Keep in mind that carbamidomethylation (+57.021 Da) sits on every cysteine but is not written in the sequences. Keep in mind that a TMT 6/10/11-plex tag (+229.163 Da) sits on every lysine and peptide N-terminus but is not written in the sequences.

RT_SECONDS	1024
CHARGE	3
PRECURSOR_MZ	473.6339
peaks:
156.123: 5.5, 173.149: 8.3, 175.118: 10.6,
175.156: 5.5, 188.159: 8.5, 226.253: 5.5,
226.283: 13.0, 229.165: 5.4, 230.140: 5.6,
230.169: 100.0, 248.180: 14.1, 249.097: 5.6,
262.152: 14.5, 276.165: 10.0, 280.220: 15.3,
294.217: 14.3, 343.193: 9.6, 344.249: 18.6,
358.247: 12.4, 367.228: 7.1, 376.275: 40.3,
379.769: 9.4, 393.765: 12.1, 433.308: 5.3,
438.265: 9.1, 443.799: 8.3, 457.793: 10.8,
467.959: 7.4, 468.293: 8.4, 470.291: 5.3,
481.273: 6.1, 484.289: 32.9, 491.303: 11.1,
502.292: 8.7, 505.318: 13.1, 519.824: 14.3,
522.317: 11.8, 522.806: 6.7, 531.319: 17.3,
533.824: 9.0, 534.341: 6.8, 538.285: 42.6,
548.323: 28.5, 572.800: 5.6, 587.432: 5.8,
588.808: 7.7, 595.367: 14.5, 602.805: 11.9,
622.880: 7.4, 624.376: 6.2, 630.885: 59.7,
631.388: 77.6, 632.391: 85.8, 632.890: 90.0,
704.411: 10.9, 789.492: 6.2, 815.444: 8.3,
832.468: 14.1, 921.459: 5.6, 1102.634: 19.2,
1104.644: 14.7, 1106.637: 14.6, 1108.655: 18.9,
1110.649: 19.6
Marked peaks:
376.28: y1
505.32: y2
704.41: y4
832.47: y6
587.43: b1
294.22: b1++
358.25: b3++
393.77: b4++
457.79: b5++
522.32: b6++
815.44: y6-NH3
467.96: prec-NH3+++
230.17: cleaved tag
468.29: prec-NH3+++ isotope
Possible sequences:
1. KGAAQEK, 90%
Modifications: only the fixed ones
Calculated monoisotopic mass: 1417.8861 Da
Explained intensity: 24%
Bond coverage: 5 of 6
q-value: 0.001
Residues whose order the peaks leave open: G2-A3

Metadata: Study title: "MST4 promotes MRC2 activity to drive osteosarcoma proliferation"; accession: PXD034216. Organism(s): Homo sapiens. Conditions of this sample: strain: SaOS-2; material: osteosarcoma cells; tmt mix: MST4 overexpression and empty vector control, three replicates each. Proteolysis was carried out with trypsin. Measured on Orbitrap Fusion (HCD).